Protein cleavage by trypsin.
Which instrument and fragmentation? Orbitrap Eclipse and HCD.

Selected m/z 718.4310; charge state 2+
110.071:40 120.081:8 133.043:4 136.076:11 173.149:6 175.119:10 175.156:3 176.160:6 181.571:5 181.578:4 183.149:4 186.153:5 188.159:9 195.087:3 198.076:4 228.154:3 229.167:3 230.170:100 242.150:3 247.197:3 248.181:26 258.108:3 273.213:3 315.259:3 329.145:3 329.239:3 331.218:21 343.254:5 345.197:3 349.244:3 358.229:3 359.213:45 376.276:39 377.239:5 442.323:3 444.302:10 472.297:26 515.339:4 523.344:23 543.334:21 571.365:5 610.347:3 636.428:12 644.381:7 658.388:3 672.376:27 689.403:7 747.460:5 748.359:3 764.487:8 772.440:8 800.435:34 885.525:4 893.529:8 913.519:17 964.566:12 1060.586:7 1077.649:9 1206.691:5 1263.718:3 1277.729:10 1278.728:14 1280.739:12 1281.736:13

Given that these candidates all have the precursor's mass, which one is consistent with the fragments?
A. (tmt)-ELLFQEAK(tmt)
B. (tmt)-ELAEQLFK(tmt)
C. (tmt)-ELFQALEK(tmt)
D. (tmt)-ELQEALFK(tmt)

Result: B, (tmt)-ELAEQLFK(tmt). Matches among the b and y ions: 6 for A, 14 for B, 6 for C and 10 for D.

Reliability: 99%
Fragment assignments:
376.28  y1
523.34  y2
636.43  y3
764.49  y4
893.53  y5
964.57  y6
1077.65  y7
359.21  b1
472.30  b2
543.33  b3
672.38  b4
800.44  b5
913.52  b6
1060.59  b7
747.46  y4-17
331.22  a1
444.30  a2
515.34  a3
644.38  a4
772.44  a5
885.53  a6
242.15  QL internal
258.11  EQ internal
329.15  AEQ internal
120.08  imm(F)
230.17  cleaved tag